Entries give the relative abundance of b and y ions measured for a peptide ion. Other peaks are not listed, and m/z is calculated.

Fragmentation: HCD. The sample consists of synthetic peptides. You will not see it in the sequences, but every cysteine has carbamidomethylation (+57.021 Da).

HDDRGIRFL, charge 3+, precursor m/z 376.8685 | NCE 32
132.102 | 29 [y_1+]
253.093 | 57 [b_2+]
262.614 | 10 [b_4++]
279.170 | 11 [y_2+]
291.125 | 5 [b_5++]
347.667 | 11 [b_6++]
368.120 | 13 [b_3+]
381.243 | 42 [y_6++]
435.271 | 23 [y_3+]
438.756 | 73 [y_7++]
496.270 | 100 [y_8++]
548.355 | 10 [y_4+]
605.377 | 37 [y_5+]

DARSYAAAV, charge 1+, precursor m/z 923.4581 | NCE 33
187.071 | 4 [b_2+]
189.123 | 2 [y_2+]
343.172 | 21 [b_3+]
430.204 | 7 [b_4+]
593.268 | 6 [b_5+]
664.305 | 5 [b_6+]
735.342 | 9 [b_7+]
737.394 | 4 [y_7+]
806.379 | 11 [b_8+]
808.431 | 100 [y_8+]

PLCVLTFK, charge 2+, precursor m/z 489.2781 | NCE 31
147.113 | 39 [y_1+]
211.144 | 35 [b_2+]
294.181 | 26 [y_2+]
371.175 | 18 [b_3+]
395.229 | 35 [y_3+]
470.243 | 7 [b_4+]
508.313 | 21 [y_4+]
583.327 | 4 [b_5+]
607.381 | 14 [y_5+]
767.412 | 100 [y_6+]
880.496 | 62 [y_7+]

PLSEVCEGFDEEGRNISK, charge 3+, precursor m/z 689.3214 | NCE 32
147.113 | 28 [y_1+]
211.144 | 49 [b_2+]
234.145 | 33 [y_2+]
298.176 | 15 [b_3+]
337.701 | 2 [y_6++]
347.229 | 4 [y_3+]
427.219 | 21 [b_4+]
461.272 | 4 [y_4+]
466.743 | 9 [y_8++]
526.287 | 13 [b_5+]
617.373 | 2 [y_5+]
626.302 | 12 [y_11++]
674.394 | 21 [y_6+]
686.318 | 5 [b_6+]
690.823 | 11 [y_12++]
770.838 | 41 [y_13++]
803.437 | 13 [y_7+]
815.360 | 2 [b_7+]
820.373 | 37 [y_14++]
860.368 | 5 [b_15++]
872.382 | 2 [b_8+]
884.894 | 12 [y_15++]
928.410 | 100 [y_16++]
932.480 | 21 [y_8+]
984.952 | 28 [y_17++]
1047.506 | 23 [y_9+]
1194.575 | 9 [y_10+]
1251.596 | 24 [y_11+]
1380.639 | 11 [y_12+]
1540.670 | 11 [y_13+]

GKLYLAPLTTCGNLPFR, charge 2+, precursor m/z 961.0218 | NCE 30
175.119 | 4 [y_1+]
186.124 | 9 [b_2+]
299.208 | 8 [b_3+]
419.240 | 7 [y_3+]
462.271 | 9 [b_4+]
532.324 | 1 [y_4+]
575.355 | 6 [b_5+]
638.342 | 4 [b_12++]
646.392 | 16 [b_6+]
673.848 | 2 [y_12++]
703.389 | 1 [y_6+]
743.445 | 1 [b_7+]
863.419 | 3 [y_7+]
964.467 | 6 [y_8+]
1065.515 | 7 [y_9+]
1178.599 | 4 [y_10+]
1275.651 | 100 [y_11+]
1346.688 | 38 [y_12+]
1459.773 | 15 [y_13+]

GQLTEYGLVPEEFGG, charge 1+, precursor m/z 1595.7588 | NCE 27
299.171 | 2 [b_3+]
400.219 | 3 [b_4+]
409.172 | 2 [y_4+]
529.262 | 4 [b_5+]
635.267 | 100 [y_6+]
692.325 | 9 [b_6+]
734.336 | 27 [y_7+]
749.346 | 9 [b_7+]
847.420 | 2 [y_8+]
862.430 | 52 [b_8+]
904.441 | 10 [y_9+]
961.499 | 99 [b_9+]
1058.552 | 2 [b_10+]
1067.504 | 7 [y_10+]
1187.594 | 3 [b_11+]
1196.547 | 1 [y_11+]
1316.637 | 4 [b_12+]
1463.705 | 6 [b_13+]

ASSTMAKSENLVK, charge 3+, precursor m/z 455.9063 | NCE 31
147.113 | 62 [y_1+]
159.076 | 45 [b_2+]
246.181 | 28 [y_2+]
359.265 | 4 [y_3+]
409.243 | 10 [y_7++]
444.761 | 27 [y_8++]
473.308 | 10 [y_4+]
504.227 | 2 [b_10++]
510.281 | 55 [y_9++]
560.805 | 40 [y_10++]
602.351 | 10 [y_5+]
604.321 | 100 [y_11++]
610.303 | 3 [b_12++]
647.837 | 83 [y_12++]
689.383 | 63 [y_6+]
817.478 | 37 [y_7+]
888.515 | 48 [y_8+]
1019.555 | 15 [y_9+]
1120.603 | 3 [y_10+]

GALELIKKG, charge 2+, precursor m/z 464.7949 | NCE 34
129.066 | 41 [b_2+]
204.134 | 90 [y_2+]
242.150 | 66 [b_3+]
279.702 | 6 [y_5++]
332.229 | 100 [y_3+]
344.224 | 10 [y_6++]
371.193 | 32 [b_4+]
400.766 | 71 [y_7++]
436.284 | 20 [y_8++]
445.313 | 49 [y_4+]
484.277 | 11 [b_5+]
558.397 | 83 [y_5+]
597.361 | 2 [b_6+]
687.440 | 74 [y_6+]
800.524 | 22 [y_7+]

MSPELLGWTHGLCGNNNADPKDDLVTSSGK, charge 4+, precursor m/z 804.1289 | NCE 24
219.080 | 38 [b_2+]
445.175 | 6 [b_4+]
558.259 | 6 [b_5+]
573.804 | 100 [y_11++]
671.343 | 12 [b_6+]
728.365 | 6 [b_7+]
767.357 | 12 [y_22+++]
829.384 | 12 [y_23+++]
848.391 | 81 [y_24+++]
866.411 | 6 [y_17++]
886.086 | 50 [y_25+++]
923.780 | 44 [y_26+++]
946.426 | 12 [y_18++]
966.794 | 12 [y_27+++]
999.145 | 81 [y_28+++]
1028.156 | 19 [y_29+++]
1031.479 | 12 [y_20++]
1146.600 | 12 [y_11+]